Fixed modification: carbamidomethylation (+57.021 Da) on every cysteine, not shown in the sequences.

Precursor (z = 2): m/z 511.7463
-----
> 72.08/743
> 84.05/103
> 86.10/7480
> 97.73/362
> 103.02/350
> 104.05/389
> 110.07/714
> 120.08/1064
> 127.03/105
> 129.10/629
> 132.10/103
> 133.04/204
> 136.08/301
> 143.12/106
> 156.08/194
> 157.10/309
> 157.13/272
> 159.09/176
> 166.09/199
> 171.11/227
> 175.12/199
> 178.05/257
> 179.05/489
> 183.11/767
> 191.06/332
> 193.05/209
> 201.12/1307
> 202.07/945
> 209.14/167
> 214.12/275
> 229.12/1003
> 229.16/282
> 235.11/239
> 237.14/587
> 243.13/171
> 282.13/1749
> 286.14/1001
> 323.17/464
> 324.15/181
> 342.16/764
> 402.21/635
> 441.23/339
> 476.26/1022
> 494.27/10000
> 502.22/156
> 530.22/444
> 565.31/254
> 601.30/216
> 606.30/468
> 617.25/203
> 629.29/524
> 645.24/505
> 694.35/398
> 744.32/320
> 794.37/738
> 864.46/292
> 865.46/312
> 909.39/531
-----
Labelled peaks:
- y1+, 166.09
- y3+, 402.21
- y5+, 606.30
- y7+, 794.37
- y8+, 909.39
- b2+, 229.12
- b3+, 286.14
- a2+, 201.12
- int GFH, 342.16
- int GFHV, 441.23
- immonium V, 72.08
- immonium L/I, 86.10
- immonium M, 104.05
- immonium H, 110.07
- immonium F, 120.08
First choice: LDGMGFHVF - 80%
Observed mass: 1021.478 Da

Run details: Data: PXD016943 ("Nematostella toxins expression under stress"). The material is from Nematostella vectensis. Recorded for this sample: material: whole polyps (3 females pooled); strain: North Carolina population; treatment: control (20 °C, normal conditions). Proteins were digested with trypsin. The fragmentation method was HCD, and the measurements were made on Q Exactive.